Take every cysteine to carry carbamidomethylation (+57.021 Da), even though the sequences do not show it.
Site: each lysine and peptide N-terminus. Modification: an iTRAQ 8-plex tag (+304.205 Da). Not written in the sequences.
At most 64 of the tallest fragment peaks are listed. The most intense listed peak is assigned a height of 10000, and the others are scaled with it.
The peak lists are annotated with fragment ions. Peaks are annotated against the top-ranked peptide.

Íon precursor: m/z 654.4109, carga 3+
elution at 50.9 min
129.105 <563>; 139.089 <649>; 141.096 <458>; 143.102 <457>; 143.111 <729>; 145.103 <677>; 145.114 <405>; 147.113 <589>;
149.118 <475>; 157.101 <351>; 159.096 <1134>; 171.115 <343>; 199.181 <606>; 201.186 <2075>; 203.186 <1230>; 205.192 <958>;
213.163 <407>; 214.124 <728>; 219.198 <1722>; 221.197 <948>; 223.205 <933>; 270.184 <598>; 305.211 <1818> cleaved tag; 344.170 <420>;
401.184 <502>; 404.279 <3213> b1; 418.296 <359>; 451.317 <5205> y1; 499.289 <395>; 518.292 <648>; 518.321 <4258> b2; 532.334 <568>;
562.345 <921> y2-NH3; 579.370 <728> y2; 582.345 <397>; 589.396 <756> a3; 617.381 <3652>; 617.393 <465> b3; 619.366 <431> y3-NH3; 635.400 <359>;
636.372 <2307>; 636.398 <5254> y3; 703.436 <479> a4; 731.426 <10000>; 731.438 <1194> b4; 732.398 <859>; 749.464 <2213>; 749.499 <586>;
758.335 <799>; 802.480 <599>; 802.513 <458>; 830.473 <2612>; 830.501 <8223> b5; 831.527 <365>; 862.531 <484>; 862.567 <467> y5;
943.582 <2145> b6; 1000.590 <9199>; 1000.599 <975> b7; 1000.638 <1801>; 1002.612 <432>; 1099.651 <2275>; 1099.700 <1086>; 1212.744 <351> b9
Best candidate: VNVNVLGVLLGQK - 99%
Mods: only the fixed ones
Formula: C75[13C]14H157N23[15N]2O23
Precursor error: -9.5 ppm
Share of listed intensity explained: 38%
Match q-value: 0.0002
Source protein: Tetratricopeptide repeat domain 37 (TTC37, A0ABI7WRS7)
Position in protein: 735-747
Taxon: Felis catus
Neutral mass: 1960.211 Da

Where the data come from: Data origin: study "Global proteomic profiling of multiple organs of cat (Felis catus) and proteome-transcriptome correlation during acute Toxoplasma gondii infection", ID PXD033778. Organism: Felis catus. Conditions of this sample: time: 7 days post-infection. Proteins were proteolysed with trypsin. Instrument | TripleTOF 5600.